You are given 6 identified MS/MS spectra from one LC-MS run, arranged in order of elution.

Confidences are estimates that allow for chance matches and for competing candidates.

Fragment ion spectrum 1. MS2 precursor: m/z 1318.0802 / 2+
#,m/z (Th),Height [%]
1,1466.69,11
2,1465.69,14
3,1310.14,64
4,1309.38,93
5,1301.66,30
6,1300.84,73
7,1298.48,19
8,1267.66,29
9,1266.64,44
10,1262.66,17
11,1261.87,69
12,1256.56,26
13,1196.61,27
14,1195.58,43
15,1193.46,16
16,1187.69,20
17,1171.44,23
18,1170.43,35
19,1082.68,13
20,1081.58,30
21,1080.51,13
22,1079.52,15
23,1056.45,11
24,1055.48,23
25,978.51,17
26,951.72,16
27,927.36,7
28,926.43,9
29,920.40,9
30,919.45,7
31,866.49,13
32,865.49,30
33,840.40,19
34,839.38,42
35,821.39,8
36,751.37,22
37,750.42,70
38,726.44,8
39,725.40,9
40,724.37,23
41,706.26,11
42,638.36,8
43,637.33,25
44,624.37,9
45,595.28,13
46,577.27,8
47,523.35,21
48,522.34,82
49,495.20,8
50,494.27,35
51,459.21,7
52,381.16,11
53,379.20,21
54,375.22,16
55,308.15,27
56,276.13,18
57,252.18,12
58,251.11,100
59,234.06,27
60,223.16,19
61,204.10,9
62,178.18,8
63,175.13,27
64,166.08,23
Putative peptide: LHGADTEDSEDQAANCLDLDFVTR, 0.99
Modified residues: none; Backbone bonds with an ion: 23 of 23; Residues whose order the peaks leave open: none
Peaks accounted for: 251.11 -> b2; 1309.38 -> p-H2O(2+); 522.34 -> y4; 750.42 -> y6; 1261.87 -> y23(2+); 1266.64 -> y11; 1195.58 -> y10; 839.38 -> b8; 494.27 -> b5; 1170.43 -> b11; 865.49 -> y7; 1081.58 -> y9; 1267.66 -> y11 M+1; 308.15 -> b3; 175.13 -> y1; 1196.61 -> y10 M+1; 637.33 -> y5; 1171.44 -> b11 M+1; 1055.48 -> b10; 724.37 -> b7; 751.37 -> y6 M+1; 379.20 -> b4; 523.35 -> y4 M+1; 223.16 -> a2; 840.40 -> b8 M+1; 1298.48 -> b12; 276.13 -> y2; 978.51 -> y8; 375.22 -> y3; 1465.69 -> y13; 595.28 -> b6; 866.49 -> y7 M+1; 1082.68 -> y9 M+1; 706.26 -> b7-H2O; 1466.69 -> y13 M+1; 1056.45 -> b10 M+1; 725.40 -> b7 M+1; 926.43 -> b9; 821.39 -> b8-H2O; 638.36 -> y5 M+1; 495.20 -> b5 M+1; 577.27 -> b6-H2O

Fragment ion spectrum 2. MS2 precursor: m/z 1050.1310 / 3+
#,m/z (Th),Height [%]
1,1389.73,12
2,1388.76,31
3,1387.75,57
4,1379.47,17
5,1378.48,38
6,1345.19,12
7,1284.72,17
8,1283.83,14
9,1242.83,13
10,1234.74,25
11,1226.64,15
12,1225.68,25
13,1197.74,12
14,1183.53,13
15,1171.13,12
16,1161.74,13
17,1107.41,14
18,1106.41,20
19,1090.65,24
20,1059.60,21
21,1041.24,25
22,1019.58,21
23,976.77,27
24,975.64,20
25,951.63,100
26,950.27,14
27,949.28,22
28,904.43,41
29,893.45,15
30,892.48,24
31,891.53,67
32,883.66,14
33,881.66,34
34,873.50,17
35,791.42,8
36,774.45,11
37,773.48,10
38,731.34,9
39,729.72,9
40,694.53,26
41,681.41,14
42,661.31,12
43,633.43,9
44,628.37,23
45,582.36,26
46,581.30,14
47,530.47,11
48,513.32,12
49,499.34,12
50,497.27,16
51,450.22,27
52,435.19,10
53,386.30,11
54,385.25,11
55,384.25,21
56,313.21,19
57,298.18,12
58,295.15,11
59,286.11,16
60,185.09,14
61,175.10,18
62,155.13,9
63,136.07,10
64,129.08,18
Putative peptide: (-17.03)-QLAPGMVQQMQSVCSDCNGEGEVINEKDR, 0.90
Modified residues: cyclisation to pyroglutamate on the N-terminus; Backbone bonds with an ion: 10 of 28; Residues whose order the peaks leave open: Q1-L2, A3-P4, V7-Q8, Q9-E20, G21-E22, N25-D28
Peaks accounted for: 1378.48 -> y25(2+); 450.22 -> b5; 1059.60 -> y9; 975.64 -> y27(3+); 175.10 -> y1; 873.50 -> y7; 1284.72 -> y23(2+); 581.30 -> b6; 1171.13 -> y21(2+); 661.31 -> y5; 774.45 -> y6; 530.47 -> y9(2+); 791.42 -> b8-NH3

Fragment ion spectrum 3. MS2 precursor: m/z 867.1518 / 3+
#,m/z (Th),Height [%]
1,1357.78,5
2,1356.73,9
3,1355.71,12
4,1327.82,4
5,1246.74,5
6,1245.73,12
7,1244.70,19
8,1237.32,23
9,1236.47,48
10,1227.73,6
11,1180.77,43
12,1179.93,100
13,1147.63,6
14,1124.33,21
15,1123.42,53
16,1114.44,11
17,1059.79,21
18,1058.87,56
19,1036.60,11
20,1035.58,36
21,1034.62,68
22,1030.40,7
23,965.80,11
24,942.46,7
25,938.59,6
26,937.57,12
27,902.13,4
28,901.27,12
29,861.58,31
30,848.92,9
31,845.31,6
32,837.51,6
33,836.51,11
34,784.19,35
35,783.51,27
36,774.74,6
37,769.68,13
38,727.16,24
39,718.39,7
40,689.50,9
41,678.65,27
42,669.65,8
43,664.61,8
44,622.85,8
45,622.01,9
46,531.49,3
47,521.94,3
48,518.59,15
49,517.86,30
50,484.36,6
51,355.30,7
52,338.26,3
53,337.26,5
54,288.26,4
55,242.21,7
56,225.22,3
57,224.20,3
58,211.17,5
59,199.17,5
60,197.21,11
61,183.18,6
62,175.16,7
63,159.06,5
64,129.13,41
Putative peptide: KLLEGEESRISLPLPTFSSLNLR, 0.99
Modified residues: none; Backbone bonds with an ion: 17 of 22; Residues whose order the peaks leave open: S8-R9, I10-S11, S18-N21
Peaks accounted for: 1179.93 -> y21(2+); 1034.62 -> y9; 1058.87 -> y19(2+); 1123.42 -> y20(2+); 1236.47 -> y22(2+); 1035.58 -> y9 M+1; 861.58 -> p-H2O(3+); 517.86 -> y9(2+); 783.51 -> b14(2+); 678.65 -> b12(2+); 727.16 -> b13(2+); 1244.70 -> y11; 1245.73 -> y11 M+1; 1355.71 -> b12; 901.27 -> y16(2+); 937.57 -> y8; 1114.44 -> y20-H2O(2+) or y20-NH3(2+); 836.51 -> y7; 965.80 -> y17(2+); 848.92 -> y15-H2O(2+) or y15-NH3(2+); 1356.73 -> b12 M+1; 689.50 -> y6; 622.01 -> b11(2+); 242.21 -> b2; 355.30 -> b3; 175.16 -> y1; 1030.40 -> y18(2+); 1147.63 -> y10; 938.59 -> y8 M+1; 837.51 -> y7 M+1; 484.36 -> b4; 337.26 -> b3-H2O; 288.26 -> y2; 224.20 -> b2-H2O; 521.94 -> b9(2+)

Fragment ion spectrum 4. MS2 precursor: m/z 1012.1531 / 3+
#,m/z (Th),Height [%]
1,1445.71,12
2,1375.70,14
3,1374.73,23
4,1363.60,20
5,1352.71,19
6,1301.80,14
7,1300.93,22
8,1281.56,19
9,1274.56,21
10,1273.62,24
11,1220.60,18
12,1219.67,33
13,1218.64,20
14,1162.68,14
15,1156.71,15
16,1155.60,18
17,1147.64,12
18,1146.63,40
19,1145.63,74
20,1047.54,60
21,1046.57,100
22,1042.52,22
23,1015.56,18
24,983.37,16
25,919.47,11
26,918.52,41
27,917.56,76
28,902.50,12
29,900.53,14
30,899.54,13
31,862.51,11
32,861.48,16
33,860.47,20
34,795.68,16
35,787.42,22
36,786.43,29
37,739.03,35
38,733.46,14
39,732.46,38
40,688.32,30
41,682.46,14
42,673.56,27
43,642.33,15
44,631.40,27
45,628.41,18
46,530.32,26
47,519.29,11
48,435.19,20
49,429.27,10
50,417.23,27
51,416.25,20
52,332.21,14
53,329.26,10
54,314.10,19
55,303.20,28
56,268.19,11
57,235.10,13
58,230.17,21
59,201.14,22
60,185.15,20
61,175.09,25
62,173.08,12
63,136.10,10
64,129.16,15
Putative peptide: EAMCPGVSGEDSSLLLATQVEGQTTNLQR, 0.99
Modified residues: none; Backbone bonds with an ion: 19 of 28; Residues whose order the peaks leave open: E1-A2, P5-V7, S8-L14
Peaks accounted for: 1046.57 -> y9; 917.56 -> y8; 1145.63 -> y10; 1047.54 -> y9 M+1; 918.52 -> y8 M+1; 1146.63 -> y10 M+1; 732.46 -> y6; 739.03 -> b15(2+); 688.32 -> b7; 786.43 -> b16-H2O(2+); 303.20 -> y2; 631.40 -> y5; 530.32 -> y4; 175.09 -> y1; 1273.62 -> y11; 1374.73 -> y12; 201.14 -> b2; 1300.93 -> y25(2+); 1274.56 -> y11 M+1; 860.47 -> y7; 1363.60 -> b14; 435.19 -> b4; 416.25 -> y3; 314.10 -> b3-H2O; 795.68 -> b16(2+); 332.21 -> b3; 1375.70 -> y12 M+1; 900.53 -> y8-NH3; 733.46 -> y6 M+1; 682.46 -> b14(2+); 899.54 -> y8-H2O; 1445.71 -> y13; 173.08 -> a2

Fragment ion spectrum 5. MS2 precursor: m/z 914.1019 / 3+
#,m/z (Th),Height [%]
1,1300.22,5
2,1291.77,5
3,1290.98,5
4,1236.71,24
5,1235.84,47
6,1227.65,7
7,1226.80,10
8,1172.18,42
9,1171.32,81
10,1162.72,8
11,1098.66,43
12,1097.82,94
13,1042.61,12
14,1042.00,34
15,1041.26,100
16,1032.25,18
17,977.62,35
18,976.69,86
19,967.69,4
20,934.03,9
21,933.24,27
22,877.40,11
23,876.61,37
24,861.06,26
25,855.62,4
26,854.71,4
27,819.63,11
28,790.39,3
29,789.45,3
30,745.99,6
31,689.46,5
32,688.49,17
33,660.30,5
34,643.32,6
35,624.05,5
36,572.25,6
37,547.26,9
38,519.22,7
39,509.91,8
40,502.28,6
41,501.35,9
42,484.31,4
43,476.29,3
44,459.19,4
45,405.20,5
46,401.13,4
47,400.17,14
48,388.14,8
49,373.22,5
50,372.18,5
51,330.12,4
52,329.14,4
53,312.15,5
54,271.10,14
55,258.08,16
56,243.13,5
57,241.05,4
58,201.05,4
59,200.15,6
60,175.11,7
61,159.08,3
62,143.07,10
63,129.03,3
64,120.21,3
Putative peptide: AAQEFLESLNFDEIDECVRNIER, 0.99
Modified residues: none; Backbone bonds with an ion: 14 of 22; Residues whose order the peaks leave open: I14-D15, E16-E22
Peaks accounted for: 1041.26 -> y17(2+); 1097.82 -> y18(2+); 976.69 -> y16(2+); 1171.32 -> y19(2+); 1235.84 -> y20(2+); 876.61 -> y14(2+); 933.24 -> y15(2+); 1032.25 -> y17-H2O(2+); 688.49 -> y11(2+); 400.17 -> b4; 271.10 -> b3; 819.63 -> y13(2+); 143.07 -> b2; 1226.80 -> y20-H2O(2+); 547.26 -> b5; 509.91 -> y8(2+); 175.11 -> y1; 519.22 -> a5; 745.99 -> y12(2+); 643.32 -> b6-NH3; 660.30 -> b6; 243.13 -> a3; 624.05 -> y10(2+); 372.18 -> a4; 401.13 -> b4 M+1; 789.45 -> b7; 120.21 -> imm. F

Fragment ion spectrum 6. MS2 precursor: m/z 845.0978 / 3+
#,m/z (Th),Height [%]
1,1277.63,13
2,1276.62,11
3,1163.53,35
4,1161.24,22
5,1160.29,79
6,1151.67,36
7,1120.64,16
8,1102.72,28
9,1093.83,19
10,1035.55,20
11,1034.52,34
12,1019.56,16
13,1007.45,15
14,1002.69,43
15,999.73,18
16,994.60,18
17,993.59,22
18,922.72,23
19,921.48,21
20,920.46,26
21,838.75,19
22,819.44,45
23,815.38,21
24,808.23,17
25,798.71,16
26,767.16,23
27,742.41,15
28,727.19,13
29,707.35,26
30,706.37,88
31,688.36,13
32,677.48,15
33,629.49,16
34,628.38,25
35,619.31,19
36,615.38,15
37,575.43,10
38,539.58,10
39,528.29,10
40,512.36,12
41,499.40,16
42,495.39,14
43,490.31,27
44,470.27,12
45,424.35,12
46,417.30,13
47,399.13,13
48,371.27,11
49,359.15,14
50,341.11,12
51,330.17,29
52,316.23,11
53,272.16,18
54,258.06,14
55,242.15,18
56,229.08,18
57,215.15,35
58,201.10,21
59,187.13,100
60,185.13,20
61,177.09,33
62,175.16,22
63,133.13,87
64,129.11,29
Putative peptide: TLDSLEQTIKQLENTISEMSPR, 0.99
Modified residues: none; Backbone bonds with an ion: 16 of 21; Residues whose order the peaks leave open: T1-L2, E6-I9, K10-Q11
Peaks accounted for: 187.13 -> a2; 706.37 -> y6; 1160.29 -> y20(2+); 819.44 -> y7; 1002.69 -> y17(2+); 1163.53 -> y10; 215.15 -> b2; 1034.52 -> y9; 330.17 -> b3; 1102.72 -> y19(2+); 490.31 -> y4; 920.46 -> y8; 707.35 -> y6 M+1; 767.16 -> y13(2+); 175.16 -> y1; 1035.55 -> y9 M+1; 619.31 -> y5; 272.16 -> y2; 359.15 -> y3; 399.13 -> b4-H2O; 417.30 -> b4; 688.36 -> y6-H2O; 1276.62 -> y11

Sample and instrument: Sample source (organism): Mus musculus. The proteins had been digested by trypsin. Spectra were acquired by HCD fragmentation; the instrument was Orbitrap Fusion. Low-resolution MS/MS; allow 0.5 m/z on fragment masses.